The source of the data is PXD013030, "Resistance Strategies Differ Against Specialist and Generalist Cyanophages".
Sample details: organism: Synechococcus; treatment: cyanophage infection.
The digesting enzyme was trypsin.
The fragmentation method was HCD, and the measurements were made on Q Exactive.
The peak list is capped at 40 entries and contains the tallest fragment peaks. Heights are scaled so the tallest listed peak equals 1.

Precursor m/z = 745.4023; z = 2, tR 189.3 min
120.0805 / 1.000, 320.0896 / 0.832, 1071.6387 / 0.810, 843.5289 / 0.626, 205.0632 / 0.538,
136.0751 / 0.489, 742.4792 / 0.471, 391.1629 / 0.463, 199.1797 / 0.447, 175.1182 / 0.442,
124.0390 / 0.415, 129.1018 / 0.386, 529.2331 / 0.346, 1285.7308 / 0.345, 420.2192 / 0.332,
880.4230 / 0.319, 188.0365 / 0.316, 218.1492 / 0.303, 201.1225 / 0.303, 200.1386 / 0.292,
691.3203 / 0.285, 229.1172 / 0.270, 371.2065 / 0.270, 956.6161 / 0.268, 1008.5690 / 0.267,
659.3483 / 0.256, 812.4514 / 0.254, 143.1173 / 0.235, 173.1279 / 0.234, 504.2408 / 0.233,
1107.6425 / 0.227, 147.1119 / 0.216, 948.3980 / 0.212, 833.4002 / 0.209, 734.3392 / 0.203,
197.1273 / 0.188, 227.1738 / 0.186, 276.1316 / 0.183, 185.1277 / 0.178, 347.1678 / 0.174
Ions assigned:
y1	147.1119
y2	218.1492
y7	742.4792
y8	843.5289
y9	956.6161
y10	1071.6387
y12	1285.7308
b2	205.0632
b3	320.0896
y1-H2O	129.1018
y2-H2O	200.1386
y2-NH3	201.1225
Sequence: GM(ox)DVDLTGLQLIAK [0.99]
Modified residues: oxidation on M2
Formula: C64H112N16O22S
Theoretical neutral mass: 1488.7858 Da
Bonds covered: 8 of 13
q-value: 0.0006
Precursor neutral mass: 1488.790 Da
Order not shown by the fragments: G1-M2, G8-I12